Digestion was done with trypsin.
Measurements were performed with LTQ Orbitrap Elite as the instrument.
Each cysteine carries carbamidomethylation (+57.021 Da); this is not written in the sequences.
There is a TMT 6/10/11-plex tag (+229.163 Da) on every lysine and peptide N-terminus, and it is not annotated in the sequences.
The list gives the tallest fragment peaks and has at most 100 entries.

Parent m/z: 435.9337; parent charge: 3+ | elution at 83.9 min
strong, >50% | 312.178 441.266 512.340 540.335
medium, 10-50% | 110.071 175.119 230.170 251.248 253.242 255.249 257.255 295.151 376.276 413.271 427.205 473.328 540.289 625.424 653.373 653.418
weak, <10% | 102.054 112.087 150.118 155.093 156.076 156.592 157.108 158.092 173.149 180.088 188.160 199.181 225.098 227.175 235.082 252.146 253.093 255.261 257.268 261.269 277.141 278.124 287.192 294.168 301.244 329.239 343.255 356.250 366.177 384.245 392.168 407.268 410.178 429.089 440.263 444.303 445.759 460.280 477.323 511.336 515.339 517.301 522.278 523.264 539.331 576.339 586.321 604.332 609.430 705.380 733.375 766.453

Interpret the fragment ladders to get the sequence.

The precursor at m/z 435.9337 with charge 3+ has a neutral mass of 1304.779 Da.

y ions read from the C-terminal end; the starting point is water plus a proton (19.018):
y1 175.119: +156.101 = R
y2 312.178: +137.059 = H
y3 427.205: +115.027 = D
y4 540.289: +113.084 = L/I
y5 653.373: +113.084 = L/I
y6 766.453: +113.080 = L/I
From the last y ion up to MH+: 539.33 = an unresolved gap

b series, read from the N-terminus, starting from a proton (1.007):
b2 384.245: +383.238 = a gap that may be G + P, after taking off the terminal +229.16 (this step gives no order)
b3 441.266: +57.021 = G
b4 540.335: +99.069 = V
b5 653.418: +113.083 = L/I

Putting the steps together: [gap 383.238]GVLLLDHR. This is not a full sequence. I and L are not distinguished.

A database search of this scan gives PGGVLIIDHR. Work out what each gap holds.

- (+229.16)-PG: calculated 383.237, observed 383.238
Peptide mass: 1304.777 Da (calculated).

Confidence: 0.99
Fragment matches: 110.07 -> H immonium, 112.09 -> R-NH3 immonium, 156.59 -> y2++, 157.11 -> y1-H2O, 158.09 -> y1-NH3, 175.12 -> y1, 199.18 -> LI-CO internal, 225.10 -> DH-CO internal, 227.18 -> LI internal, 230.17 -> whole tag, 253.09 -> DH internal, 294.17 -> y2-H2O, 295.15 -> y2-NH3, 312.18 -> y2, 356.25 -> a2, 366.18 -> IDH internal, 384.25 -> b2, 410.18 -> y3-NH3, 413.27 -> a3, 427.21 -> y3, 441.27 -> b3, 512.34 -> a4, 522.28 -> y4-H2O, 523.26 -> y4-NH3, 540.29 -> y4, 540.34 -> b4, 625.42 -> a5, 653.37 -> y5, 653.42 -> b5, 766.45 -> y6